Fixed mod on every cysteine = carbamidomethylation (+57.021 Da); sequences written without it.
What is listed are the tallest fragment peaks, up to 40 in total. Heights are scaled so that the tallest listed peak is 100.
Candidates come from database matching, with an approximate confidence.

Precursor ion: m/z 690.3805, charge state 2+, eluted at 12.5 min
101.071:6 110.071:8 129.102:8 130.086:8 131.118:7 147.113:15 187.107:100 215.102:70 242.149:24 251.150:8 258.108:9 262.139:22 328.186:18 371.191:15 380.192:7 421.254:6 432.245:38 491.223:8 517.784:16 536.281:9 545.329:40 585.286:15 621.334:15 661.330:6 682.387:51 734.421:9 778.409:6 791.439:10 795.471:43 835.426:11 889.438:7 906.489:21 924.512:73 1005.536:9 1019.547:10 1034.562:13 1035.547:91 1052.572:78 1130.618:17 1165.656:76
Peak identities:
Q immonium 101.071
H immonium 110.071
y1-H2O 129.102
y1-NH3 130.086
y1 147.113
a2 187.107
b2 215.102
IQ internal 242.149
LH internal 251.150
QE internal 258.108
y2 262.139
b3 328.186
IQE internal 371.191
ELH internal 380.192
LHLG internal 421.254
y4 432.245
y9-H2O^2+ 517.784
y5 545.329
b5 585.286
y6 682.387
y7 795.471
b7 835.426
y8 924.512
b9 1005.536
y9-H2O 1034.562
y9-NH3 1035.547
y9 1052.572
y10 1165.656
Hits:
1. DVIQELHLGLDK | 50%
2. DVIQELHIGLDK | 50%
The I/L forms fit the peaks equally well.

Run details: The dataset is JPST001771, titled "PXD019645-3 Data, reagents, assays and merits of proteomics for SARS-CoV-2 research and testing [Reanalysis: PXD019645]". Sample details: material: cells. The protease used was trypsin. Source instrument: Orbitrap Fusion Lumos.